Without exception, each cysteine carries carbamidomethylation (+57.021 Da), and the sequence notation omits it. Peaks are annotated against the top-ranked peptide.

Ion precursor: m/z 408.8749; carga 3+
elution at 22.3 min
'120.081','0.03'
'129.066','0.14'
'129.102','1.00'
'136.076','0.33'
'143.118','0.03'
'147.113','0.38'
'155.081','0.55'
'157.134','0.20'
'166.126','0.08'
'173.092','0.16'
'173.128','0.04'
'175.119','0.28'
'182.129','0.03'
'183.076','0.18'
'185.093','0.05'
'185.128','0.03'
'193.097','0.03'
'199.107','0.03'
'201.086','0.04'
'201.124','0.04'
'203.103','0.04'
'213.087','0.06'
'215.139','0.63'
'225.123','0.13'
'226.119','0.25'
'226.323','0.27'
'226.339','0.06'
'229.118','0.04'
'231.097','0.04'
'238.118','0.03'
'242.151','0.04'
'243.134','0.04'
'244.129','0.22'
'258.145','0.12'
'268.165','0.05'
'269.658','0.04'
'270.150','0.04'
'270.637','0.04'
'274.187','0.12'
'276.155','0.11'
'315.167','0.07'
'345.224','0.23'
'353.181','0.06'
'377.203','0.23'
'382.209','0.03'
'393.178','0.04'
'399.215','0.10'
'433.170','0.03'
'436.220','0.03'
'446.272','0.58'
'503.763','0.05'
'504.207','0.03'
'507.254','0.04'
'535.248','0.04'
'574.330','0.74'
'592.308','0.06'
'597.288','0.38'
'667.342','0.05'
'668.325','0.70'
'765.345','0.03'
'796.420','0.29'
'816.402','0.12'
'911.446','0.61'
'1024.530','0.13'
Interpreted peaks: 147.113 y1 | 276.155 y2 | 377.203 y3 | 270.637 y4²⁺ | 597.288 y5 | 668.325 y6 | 796.420 y7 | 911.446 y8 | 1024.530 y9 | 201.086 b2 | 129.102 y1-H2O | 258.145 y2-H2O | 503.763 y9-H2O²⁺ | 183.076 b2-H2O | 667.342 b7-H2O | 173.092 a2 | 315.167 int(DKA) | 393.178 int(AGYT) | 136.076 imm(Y)
Sequence: EAIDKAGYTEK (confidence 0.99)
Molecular formula: C53H85N13O20 | Theoretical neutral mass: 1223.6034 Da | Share of listed intensity explained: 46% | Bonds covered: 9 of 10 | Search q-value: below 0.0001 | Protein match: Gamma-enolase (Eno2, P07323) | Position in protein: 229-239 | Species: Rattus norvegicus | Measured neutral mass: 1223.603 Da

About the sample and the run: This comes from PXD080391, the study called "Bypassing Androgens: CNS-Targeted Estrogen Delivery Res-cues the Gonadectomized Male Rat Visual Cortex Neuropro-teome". Species sampled: Rattus norvegicus. Experimental condition: strain: Brown Norway; material: visual cortex; treatment: orchiectomy. Protease used: trypsin. The mass spectrometer used for acquisition was Orbitrap Exploris 480.